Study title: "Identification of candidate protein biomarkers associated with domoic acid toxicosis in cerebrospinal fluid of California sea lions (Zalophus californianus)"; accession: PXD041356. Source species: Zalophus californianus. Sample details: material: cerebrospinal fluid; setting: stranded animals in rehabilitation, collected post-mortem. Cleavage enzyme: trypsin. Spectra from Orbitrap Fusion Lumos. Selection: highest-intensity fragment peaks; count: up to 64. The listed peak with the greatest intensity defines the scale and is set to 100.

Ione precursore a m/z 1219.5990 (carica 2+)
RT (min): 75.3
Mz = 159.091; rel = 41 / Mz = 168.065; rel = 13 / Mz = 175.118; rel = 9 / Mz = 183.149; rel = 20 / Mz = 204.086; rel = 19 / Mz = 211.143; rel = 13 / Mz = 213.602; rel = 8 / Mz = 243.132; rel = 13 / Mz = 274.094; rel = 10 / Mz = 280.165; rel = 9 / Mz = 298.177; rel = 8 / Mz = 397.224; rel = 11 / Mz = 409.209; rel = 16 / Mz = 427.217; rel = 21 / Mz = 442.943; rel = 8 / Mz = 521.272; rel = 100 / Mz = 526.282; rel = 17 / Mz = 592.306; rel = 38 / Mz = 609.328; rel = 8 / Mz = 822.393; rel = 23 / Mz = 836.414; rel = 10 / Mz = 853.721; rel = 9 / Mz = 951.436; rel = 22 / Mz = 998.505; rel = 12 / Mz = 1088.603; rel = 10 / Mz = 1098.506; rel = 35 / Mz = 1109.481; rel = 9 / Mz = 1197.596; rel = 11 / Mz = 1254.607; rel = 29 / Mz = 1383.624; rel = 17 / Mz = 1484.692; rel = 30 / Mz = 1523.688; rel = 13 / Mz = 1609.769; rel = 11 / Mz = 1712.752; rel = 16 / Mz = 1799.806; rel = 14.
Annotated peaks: 521.272: y5; 592.306: y6 +A; 822.393: y8 +TE; 951.436: y9 +E; 1098.506: y10 +F; 1197.596: y11 +V; 1254.607: y12 +G; 1383.624: y13 +E; 1484.692: y14 +T; 1799.806: y17 +SEV; 243.132: b2 +LE; 183.149: int PL-28; 211.143: int PL; 397.224: int WPL; 427.217: int PLSE; 526.282: int PLSEV; 159.091: W immonium
Call: LEWPLSEVTEGVFETEAPGGYK
Probability: 99%
Modified residues: none
Molecular formula: C112H164N24O37
Mass error: +6.0 ppm
Matched intensity: 70%
Cleavages seen: 11 of 21
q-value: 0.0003
Source protein: Glyoxalase domain-containing protein 4 (GLOD4, A0A6J2FKN8)
Neutral mass: 2437.183 Da